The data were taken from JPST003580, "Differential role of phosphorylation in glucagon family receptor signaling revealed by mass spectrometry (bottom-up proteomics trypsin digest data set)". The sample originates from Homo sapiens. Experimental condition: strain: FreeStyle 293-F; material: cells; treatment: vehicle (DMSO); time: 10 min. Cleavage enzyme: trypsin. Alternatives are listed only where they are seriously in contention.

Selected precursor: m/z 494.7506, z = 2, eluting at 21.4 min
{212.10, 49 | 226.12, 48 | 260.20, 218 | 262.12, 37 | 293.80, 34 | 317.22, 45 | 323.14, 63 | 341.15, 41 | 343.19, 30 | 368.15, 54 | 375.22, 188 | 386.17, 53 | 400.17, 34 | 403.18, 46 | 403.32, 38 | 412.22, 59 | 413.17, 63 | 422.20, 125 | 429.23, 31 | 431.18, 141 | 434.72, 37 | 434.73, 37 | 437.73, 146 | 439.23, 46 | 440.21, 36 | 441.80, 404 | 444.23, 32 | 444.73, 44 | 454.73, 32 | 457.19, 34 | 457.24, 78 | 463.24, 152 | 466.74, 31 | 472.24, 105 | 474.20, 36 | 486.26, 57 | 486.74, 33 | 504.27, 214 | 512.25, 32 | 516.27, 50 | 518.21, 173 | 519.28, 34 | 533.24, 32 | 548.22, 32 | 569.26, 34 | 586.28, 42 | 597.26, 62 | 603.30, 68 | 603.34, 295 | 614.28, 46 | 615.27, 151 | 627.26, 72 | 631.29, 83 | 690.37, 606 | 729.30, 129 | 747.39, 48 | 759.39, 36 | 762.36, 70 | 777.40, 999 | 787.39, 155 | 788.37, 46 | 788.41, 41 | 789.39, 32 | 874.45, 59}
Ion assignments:
  260.20 y2+ +IK
  375.22 y3+ +D
  504.27 y4+ +E
  603.34 y5+ +V
  690.37 y6+ +S
  777.40 y7+ +S
  874.45 y8+ +P
  437.73 y8++
  212.10 b2+ +[+57.0215]-GP
  386.17 b4+ +SS
  614.28 b6+ +VE
  729.30 b7+ +D
  486.26 y4-H2O+
  759.39 y7-H2O+
  368.15 b4-H2O+
  403.18 SSVE internal
  431.18 SVED internal
  615.27 PSSVED internal
Call: [+57.0215]-GPSSVEDIK [strong]
Modified residues: carbamidomethylation on the N-terminus | Theoretical neutral mass: 987.4873 Da | Precursor error: -0.6 ppm | Bonds covered: 7 of 8 | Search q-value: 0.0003 | Source protein: Nucleophosmin (NPM1, P06748) | Residues: 240-248 | Protein's organism: Homo sapiens